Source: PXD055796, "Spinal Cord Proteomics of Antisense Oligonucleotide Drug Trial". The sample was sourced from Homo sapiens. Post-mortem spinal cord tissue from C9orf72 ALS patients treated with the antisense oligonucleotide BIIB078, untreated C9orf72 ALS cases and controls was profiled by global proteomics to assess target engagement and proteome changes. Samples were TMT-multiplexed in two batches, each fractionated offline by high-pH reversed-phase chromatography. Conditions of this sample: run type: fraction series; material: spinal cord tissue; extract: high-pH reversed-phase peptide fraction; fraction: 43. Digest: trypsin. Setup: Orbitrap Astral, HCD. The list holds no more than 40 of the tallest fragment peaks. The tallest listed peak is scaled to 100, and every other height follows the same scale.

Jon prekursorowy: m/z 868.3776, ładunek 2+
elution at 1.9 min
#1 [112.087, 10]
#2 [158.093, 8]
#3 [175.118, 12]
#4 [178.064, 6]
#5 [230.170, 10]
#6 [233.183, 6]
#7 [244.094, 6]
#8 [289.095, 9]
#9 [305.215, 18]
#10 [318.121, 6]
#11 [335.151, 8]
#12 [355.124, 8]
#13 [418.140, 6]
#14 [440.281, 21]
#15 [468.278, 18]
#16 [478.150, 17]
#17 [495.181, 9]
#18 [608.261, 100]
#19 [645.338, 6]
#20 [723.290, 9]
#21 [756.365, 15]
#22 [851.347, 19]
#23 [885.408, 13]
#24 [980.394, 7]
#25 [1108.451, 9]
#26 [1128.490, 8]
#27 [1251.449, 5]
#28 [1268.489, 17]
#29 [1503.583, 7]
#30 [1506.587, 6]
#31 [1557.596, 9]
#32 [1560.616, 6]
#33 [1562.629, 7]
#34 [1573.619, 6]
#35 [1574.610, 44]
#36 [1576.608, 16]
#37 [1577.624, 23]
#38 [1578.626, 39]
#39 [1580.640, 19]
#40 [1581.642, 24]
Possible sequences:
  (tmtpro)-YC(cam)QEQDLC(cam)C(cam)R (very high)
Molecular formula: C63[13C]7H111N19[15N]2O24S3
Calculated mass: 1734.7449 Da
Precursor error: -2.4 ppm
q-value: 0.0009
Protein match: Tubulointerstitial nephritis antigen-like (TINAGL1, Q9GZM7)
Species: Homo sapiens
Neutral mass: 1734.741 Da
Marked peaks:
175.118  y1
335.151  y2
495.181  y3
608.261  y4
723.290  y5
851.347  y6
980.394  y7
1108.451  y8
1268.489  y9
468.278  b1
756.365  b3
885.408  b4
1128.490  b6
158.093  y1-NH3
318.121  y2-NH3
478.150  y3-NH3
1251.449  y9-NH3
440.281  a1
244.094  QD internal
289.095  C(cam)Q internal
418.140  C(cam)QE internal
112.087  imm(R-NH3)
305.215  whole tag